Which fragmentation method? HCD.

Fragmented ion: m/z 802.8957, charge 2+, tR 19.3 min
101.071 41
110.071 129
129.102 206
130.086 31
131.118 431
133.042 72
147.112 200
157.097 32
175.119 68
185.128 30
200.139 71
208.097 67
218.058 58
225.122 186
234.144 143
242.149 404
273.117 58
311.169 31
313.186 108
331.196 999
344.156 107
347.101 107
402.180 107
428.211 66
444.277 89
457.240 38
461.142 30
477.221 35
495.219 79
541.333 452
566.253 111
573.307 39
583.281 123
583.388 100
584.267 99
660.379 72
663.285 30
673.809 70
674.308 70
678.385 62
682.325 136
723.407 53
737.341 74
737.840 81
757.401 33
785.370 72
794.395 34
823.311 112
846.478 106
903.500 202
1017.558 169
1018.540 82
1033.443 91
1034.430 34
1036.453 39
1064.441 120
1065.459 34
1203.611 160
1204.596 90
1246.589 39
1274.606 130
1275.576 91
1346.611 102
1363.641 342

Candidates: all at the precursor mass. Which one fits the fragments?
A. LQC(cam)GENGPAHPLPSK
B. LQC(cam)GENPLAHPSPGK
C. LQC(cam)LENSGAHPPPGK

A
Matched ions (b and y): 16 for A, 8 for B and 6 for C.

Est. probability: 99%
Peak annotations:
  101.071 immonium Q
  110.071 immonium H
  129.102 y1-H2O
  130.086 y1-NH3
  133.042 immonium C(cam)
  147.112 y1
  218.058 internal C(cam)G
  225.122 b2-NH3
  234.144 y2
  242.149 b2
  313.186 y3-H2O
  331.196 y3
  347.101 internal C(cam)GE
  402.180 b3
  444.277 y4
  461.142 internal C(cam)GEN
  541.333 y5
  660.379 y6-H2O
  673.809 y13-NH3++
  674.308 y13-NH3++ M+1
  678.385 y6
  682.325 y13++
  737.341 y14-H2O++
  737.840 y14-NH3++
  846.478 y8
  903.500 y9
  1017.558 y10
  1036.453 a10
  1064.441 b10
  1203.611 y12
  1246.589 a12
  1274.606 b12
  1346.611 y13-NH3
  1363.641 y13